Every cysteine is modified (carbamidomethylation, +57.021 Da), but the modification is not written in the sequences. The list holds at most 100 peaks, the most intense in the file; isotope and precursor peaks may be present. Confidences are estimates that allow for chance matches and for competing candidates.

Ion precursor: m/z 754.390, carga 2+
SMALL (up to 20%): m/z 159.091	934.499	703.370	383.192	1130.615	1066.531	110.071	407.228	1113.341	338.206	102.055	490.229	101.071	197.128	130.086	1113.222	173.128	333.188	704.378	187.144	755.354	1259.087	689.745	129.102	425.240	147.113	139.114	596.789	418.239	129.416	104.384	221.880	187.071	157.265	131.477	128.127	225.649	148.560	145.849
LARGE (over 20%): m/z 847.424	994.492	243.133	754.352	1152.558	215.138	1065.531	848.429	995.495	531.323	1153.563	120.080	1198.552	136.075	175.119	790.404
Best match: ELLSAFGSGDIATAR, 0.99
Molecular formula: C65H106N18O23 | Theoretical neutral mass: 1506.7678 Da | Matched intensity: 62% | Backbone bonds with an ion: 10 of 14 | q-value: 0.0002 | Protein: 4-hydroxy-tetrahydrodipicolinate synthase (dapA, P9WP25) | Location: 224-238 | Organism: Mycobacterium tuberculosis | Neutral mass: 1506.765 Da
Identified fragments:
- a1, 102.055
- immonium F, 120.080
- y1, 175.119
- a2, 215.138
- b2, 243.133
- b3-H2O, 338.206
- y4, 418.239
- b4-H2O, 425.240
- y5, 531.323
- y7, 703.370
- y7 isotope, 704.378
- y8, 790.404
- y9, 847.424
- y9 isotope, 848.429
- y10, 994.492
- y10 isotope, 995.495
- y11, 1065.531
- y11 isotope, 1066.531
- y12, 1152.558
- y12 isotope, 1153.563

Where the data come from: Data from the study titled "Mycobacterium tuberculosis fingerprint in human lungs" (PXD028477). Organisms in this study: Homo sapiens and Mycobacterium tuberculosis H37Rv. Experimental condition: material: exhaled breath condensate; extract: total protein, trypsin digest. enzyme=trypsin. Which instrument? Q Exactive HF-X.